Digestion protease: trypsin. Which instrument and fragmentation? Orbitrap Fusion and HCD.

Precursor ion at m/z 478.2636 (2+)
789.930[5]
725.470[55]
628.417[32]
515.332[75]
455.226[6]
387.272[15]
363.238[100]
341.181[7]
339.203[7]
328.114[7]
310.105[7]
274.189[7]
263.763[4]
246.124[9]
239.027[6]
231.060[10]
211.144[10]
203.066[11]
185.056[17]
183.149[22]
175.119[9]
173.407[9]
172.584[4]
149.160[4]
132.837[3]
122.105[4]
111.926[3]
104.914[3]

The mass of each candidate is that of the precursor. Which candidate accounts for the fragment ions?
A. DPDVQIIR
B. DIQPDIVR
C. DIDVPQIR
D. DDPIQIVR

Answer: D
A count of matched b and y ions gives 3 for A, 3 for B, 1 for C and 9 for D.

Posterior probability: 99%
What each peak is: y(1) (175.119), internal PI-CO (183.149), a(2) (203.066), internal PI (211.144), b(2) (231.060), y(2) (274.189), b(3)-H2O (310.105), b(3) (328.114), internal PIQ (339.203), y(6)++ (363.238), y(3) (387.272), y(4) (515.332), y(5) (628.417), y(6) (725.470)